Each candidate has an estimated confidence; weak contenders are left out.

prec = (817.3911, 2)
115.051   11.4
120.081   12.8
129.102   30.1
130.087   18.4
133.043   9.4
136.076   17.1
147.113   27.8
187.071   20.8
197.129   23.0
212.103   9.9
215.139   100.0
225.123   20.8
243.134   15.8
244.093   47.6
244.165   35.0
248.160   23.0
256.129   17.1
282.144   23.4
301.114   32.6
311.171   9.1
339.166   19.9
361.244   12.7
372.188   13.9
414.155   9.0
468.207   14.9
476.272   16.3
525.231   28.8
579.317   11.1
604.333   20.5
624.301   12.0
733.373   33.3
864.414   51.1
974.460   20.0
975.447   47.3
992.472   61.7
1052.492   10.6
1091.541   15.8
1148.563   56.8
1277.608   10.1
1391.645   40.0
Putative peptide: EIGGEGVQMEQDLTK [99%]
Modified residues: none | Formula: C67H112N18O27S | Monoisotopic mass: 1632.7665 Da | Explained intensity: 82% | Bond coverage: 12 of 14 | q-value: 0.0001 | Protein: Acetyl-CoA synthetase (GL50803_0013608, A0A644F3U0) | Protein positions: 104-118
Identified fragments:
115.051   11.4 <int. GG>
120.081   12.8 <?>
129.102   30.1 <y1-H2O>
130.087   18.4 <y1-NH3>
133.043   9.4 <?>
136.076   17.1 <?>
147.113   27.8 <y1>
187.071   20.8 <int. GE>
197.129   23.0 <?>
212.103   9.9 <?>
215.139   100.0 <a2>
225.123   20.8 <b2-H2O>
243.134   15.8 <b2>
244.093   47.6 <int. QD>
244.165   35.0 <?>
248.160   23.0 <y2>
256.129   17.1 <?>
282.144   23.4 <b3-H2O>
301.114   32.6 <int. GGEG>
311.171   9.1 <?>
339.166   19.9 <b4-H2O>
361.244   12.7 <y3>
372.188   13.9 <?>
414.155   9.0 <?>
468.207   14.9 <b5-H2O>
476.272   16.3 <y4>
525.231   28.8 <b6-H2O>
579.317   11.1 <?>
604.333   20.5 <y5>
624.301   12.0 <b7-H2O>
733.373   33.3 <y6>
864.414   51.1 <y7>
974.460   20.0 <y8-H2O>
975.447   47.3 <y8-NH3>
992.472   61.7 <y8>
1052.492   10.6 <?>
1091.541   15.8 <y9>
1148.563   56.8 <y10>
1277.608   10.1 <y11>
1391.645   40.0 <y13>

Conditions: Sampled organism(s): Giardia lamblia ATCC 50803. The sample: material: trophozoite cells; medium: TYI-S-33; strain: WB-C6; genotype: parental, metronidazole sensitive. Digestion: trypsin. Acquired on Q Exactive Plus with HCD.